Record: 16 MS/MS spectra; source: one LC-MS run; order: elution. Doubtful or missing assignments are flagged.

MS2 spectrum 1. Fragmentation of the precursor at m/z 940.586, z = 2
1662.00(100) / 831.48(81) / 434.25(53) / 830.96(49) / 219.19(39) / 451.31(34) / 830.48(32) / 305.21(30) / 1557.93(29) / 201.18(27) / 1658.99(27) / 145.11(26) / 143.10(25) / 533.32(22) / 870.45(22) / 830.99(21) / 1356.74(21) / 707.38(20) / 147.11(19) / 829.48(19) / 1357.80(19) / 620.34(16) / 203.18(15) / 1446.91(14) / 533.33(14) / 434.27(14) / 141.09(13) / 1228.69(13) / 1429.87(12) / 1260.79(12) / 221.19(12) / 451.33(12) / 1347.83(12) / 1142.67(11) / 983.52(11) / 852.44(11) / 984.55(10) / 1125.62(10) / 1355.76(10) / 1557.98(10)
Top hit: unidentified

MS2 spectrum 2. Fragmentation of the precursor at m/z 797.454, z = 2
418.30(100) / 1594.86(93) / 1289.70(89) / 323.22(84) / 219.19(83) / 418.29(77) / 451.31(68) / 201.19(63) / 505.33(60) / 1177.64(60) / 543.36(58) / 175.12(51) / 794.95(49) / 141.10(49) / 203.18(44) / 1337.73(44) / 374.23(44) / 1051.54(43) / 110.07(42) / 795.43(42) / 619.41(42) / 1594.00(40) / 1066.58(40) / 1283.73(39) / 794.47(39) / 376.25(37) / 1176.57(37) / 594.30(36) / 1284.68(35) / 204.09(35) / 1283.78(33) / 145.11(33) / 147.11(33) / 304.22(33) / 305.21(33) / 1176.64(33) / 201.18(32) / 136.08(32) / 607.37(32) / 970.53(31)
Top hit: (+304.21)-ITTNTTDAIALR
Conf.: toss-up, 40%
Marked peaks: y1+ (175.12) | y5+ (543.36) | y11+ (1176.64) | b1+ (418.30) | b7+ (1051.54) | b10-NH3+ (1289.70)

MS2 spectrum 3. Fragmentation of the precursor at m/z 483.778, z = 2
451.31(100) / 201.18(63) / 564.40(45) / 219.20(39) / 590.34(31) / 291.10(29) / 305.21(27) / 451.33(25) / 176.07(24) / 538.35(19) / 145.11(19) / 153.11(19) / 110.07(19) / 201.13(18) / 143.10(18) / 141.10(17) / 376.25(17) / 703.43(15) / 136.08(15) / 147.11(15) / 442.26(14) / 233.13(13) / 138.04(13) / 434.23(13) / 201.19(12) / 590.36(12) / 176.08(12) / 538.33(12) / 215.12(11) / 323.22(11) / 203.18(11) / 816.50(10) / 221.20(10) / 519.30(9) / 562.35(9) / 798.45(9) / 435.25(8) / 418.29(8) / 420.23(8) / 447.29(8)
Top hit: not identified

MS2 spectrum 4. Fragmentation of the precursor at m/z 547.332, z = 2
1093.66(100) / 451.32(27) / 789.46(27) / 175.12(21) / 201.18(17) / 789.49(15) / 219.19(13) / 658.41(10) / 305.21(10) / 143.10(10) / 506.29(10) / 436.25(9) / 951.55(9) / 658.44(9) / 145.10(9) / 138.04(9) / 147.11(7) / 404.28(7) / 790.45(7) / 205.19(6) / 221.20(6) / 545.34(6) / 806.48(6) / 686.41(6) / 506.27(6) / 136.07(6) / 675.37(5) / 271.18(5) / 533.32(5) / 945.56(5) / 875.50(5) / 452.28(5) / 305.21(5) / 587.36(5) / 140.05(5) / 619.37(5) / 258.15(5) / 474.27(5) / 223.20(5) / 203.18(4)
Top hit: (+304.21)-MLGSLIR
Conf.: likely, 65%
Runners-up: (+304.21)-MIVGTLR, long shot, 10%
Another sequence also explains some of the peaks.
Marked peaks for the leading candidate: y1+ (175.12) | y5+ (545.34) | y6+ (658.41) | b1+ (436.25) | b5+ (806.48) | y2-NH3+ (271.18) | b4-H2O+ (675.37) | precursor+ (1093.66)

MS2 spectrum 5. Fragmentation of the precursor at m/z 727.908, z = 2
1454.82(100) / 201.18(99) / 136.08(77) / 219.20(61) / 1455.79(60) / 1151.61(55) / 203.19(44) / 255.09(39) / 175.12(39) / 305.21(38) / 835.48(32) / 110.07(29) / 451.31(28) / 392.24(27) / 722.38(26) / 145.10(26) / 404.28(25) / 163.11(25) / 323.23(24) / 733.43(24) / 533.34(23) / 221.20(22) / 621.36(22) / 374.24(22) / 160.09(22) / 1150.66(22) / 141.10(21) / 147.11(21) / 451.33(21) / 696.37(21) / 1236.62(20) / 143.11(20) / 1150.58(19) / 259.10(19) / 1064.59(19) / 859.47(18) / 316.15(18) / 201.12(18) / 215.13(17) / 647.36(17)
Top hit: (+304.21)-SIDIYEAIAR
Conf.: likely, 65%
Marked peaks: y1+ (175.12) | y6+ (722.38) | y7+ (835.48) | b1+ (392.24) | b4+ (733.43) | precursor+ (1454.82) | imm(Y) (136.08) | cleaved tag (305.21)

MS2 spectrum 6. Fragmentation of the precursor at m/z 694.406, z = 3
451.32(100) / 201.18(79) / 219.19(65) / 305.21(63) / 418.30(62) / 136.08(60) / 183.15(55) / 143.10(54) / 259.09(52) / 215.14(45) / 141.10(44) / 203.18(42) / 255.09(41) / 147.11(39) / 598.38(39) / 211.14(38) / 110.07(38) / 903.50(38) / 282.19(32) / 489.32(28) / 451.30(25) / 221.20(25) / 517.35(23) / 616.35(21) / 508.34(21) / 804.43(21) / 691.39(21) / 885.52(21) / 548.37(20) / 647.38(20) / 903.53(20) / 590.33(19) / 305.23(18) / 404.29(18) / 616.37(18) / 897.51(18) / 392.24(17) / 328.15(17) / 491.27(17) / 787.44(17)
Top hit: not identified

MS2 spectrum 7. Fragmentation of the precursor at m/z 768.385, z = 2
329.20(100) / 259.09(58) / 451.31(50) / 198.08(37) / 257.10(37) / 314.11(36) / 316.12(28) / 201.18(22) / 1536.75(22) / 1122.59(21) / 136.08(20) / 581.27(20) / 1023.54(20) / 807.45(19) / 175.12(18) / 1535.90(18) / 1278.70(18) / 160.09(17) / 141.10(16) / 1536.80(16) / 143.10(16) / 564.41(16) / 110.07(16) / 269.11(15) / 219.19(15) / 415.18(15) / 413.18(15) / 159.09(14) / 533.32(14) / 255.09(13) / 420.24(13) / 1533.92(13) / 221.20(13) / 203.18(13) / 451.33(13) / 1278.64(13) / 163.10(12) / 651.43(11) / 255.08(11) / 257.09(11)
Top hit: no confident match

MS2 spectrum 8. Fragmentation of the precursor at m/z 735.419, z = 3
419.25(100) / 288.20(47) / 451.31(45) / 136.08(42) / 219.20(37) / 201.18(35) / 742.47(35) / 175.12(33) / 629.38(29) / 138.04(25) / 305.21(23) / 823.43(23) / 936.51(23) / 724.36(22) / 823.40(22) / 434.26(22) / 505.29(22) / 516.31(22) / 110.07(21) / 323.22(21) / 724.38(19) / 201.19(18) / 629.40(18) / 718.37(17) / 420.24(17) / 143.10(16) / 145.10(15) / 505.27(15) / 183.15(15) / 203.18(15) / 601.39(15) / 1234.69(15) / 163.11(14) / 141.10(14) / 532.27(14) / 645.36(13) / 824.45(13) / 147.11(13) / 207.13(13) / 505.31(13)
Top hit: (+304.21)-EAYTPLLISIGPLHYGR
Conf.: toss-up, 45%
Marked peaks: y1+ (175.12) | y4+ (532.27) | y5+ (645.36) | b1+ (434.26) | b2+ (505.29) | imm(H) (110.07) | imm(Y) (136.08) | cleaved tag (305.21)

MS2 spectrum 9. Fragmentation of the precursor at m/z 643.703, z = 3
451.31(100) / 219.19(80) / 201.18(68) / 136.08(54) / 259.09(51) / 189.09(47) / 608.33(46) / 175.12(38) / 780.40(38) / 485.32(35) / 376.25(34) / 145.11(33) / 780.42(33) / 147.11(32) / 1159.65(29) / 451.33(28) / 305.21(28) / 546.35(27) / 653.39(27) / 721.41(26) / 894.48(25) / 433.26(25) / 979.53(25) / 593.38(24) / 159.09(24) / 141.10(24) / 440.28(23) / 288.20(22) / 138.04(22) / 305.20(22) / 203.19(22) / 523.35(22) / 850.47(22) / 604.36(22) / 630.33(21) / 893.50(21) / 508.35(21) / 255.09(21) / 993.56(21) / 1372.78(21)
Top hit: no confident match

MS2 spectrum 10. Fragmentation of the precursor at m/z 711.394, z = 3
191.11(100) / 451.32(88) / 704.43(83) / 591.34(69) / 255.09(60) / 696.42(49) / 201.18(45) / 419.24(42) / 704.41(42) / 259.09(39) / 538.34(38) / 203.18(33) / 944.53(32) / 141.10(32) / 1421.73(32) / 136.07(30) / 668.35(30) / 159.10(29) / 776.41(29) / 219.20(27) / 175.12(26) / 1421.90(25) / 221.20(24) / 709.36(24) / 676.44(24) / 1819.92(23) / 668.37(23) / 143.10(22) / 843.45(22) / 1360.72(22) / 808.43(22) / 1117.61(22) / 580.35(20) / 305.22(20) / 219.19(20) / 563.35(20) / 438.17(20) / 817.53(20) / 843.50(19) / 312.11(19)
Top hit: no peptide assigned

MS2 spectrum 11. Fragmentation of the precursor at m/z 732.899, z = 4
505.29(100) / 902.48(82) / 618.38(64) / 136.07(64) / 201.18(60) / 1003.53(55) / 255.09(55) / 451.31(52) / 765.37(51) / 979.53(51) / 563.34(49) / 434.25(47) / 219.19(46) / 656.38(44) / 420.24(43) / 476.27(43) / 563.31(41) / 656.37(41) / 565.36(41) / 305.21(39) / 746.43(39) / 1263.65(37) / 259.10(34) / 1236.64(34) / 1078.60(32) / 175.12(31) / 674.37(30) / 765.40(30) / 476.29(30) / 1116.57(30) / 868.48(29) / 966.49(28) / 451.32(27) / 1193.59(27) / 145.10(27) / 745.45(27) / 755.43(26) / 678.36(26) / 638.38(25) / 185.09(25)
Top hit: no confident match

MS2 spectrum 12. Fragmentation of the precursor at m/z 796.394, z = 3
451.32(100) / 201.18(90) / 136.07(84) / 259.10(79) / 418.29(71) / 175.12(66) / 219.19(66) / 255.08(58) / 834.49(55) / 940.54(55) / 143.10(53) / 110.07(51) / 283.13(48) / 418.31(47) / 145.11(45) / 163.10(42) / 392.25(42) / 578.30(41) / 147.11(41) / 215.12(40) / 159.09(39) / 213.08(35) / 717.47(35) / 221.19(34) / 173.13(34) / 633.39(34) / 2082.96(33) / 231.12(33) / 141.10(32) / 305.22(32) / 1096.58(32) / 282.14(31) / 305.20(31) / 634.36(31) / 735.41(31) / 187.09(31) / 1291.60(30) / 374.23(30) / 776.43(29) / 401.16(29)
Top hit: (+304.21)-SIETVFDLLEMDDDERR
Conf.: likely, 80%
Marked peaks: y1+ (175.12) | y10+ (1291.60) | b1+ (392.25) | b4+ (735.41) | b5+ (834.49) | b7+ (1096.58)

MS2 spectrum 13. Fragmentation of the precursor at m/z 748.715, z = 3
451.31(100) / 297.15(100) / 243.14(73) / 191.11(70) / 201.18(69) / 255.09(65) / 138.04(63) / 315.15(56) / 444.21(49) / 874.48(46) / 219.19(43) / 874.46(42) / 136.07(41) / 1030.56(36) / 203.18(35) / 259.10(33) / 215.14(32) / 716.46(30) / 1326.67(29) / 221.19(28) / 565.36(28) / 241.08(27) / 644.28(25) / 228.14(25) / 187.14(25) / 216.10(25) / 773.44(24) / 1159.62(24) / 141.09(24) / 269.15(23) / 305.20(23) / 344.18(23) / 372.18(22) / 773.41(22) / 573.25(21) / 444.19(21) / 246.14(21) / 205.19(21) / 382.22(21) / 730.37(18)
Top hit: none found

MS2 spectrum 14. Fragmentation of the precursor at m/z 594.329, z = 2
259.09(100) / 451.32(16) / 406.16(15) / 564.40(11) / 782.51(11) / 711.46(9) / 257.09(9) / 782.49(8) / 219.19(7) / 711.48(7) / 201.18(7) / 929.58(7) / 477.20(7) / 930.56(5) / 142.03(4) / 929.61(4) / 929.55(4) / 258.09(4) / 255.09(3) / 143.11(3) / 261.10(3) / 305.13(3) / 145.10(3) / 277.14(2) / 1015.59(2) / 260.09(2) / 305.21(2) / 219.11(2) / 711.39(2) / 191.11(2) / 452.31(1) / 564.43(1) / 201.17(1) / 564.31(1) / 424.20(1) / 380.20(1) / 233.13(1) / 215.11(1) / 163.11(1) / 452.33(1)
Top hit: (+42.01)-M(+15.99)SSLFLK(+304.21)
Conf.: long shot, 35%
Marked peaks: y1+ (451.32) | y2+ (564.40) | y3+ (711.46) | b4+ (477.20) | cleaved tag (305.21)

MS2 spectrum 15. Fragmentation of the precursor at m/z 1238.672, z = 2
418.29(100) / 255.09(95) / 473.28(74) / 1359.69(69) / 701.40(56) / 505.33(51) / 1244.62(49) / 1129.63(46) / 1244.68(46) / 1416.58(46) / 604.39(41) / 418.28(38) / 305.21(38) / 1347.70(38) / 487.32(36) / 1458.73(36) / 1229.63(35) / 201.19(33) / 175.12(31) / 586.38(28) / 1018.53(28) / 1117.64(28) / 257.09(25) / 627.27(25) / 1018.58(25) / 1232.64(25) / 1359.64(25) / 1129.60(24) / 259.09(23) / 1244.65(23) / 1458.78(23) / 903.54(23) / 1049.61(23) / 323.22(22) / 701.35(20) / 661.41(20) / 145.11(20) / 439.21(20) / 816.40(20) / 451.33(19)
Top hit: (+304.21)-ISVGIEDVNDLISDLDNALR with an M+1 precursor
Conf.: very likely, 90%
Marked peaks: y1+ (175.12) | y4+ (473.28) | y6+ (701.40) | y10+ (1129.63) | y11+ (1244.65) | b1+ (418.29) | b2+ (505.33) | b3+ (604.39) | b4+ (661.41) | b6+ (903.54) | b7+ (1018.58) | b8+ (1117.64) | b2-H2O+ (487.32) | b3-H2O+ (586.38) | precursor-NH3++ (1229.63)

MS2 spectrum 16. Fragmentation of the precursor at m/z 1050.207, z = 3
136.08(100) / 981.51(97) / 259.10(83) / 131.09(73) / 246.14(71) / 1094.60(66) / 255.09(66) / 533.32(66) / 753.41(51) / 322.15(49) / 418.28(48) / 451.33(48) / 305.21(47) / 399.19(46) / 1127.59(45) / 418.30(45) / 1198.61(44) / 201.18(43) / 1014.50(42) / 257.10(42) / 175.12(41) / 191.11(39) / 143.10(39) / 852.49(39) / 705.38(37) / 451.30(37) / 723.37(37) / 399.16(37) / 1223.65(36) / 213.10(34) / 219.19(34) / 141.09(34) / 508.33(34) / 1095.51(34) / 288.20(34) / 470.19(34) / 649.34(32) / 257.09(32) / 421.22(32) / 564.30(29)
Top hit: no confident match

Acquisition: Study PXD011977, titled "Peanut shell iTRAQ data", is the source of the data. Derived from Arachis hypogaea. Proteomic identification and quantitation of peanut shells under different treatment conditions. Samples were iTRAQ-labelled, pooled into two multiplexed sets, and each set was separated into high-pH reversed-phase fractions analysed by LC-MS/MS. Sample conditions: run type: fraction series; material: shell; extract: high-pH reversed-phase peptide fraction; itraq channels: mixed treatment conditions. The peptides result from digestion with trypsin. Which instrument? TripleTOF 5600.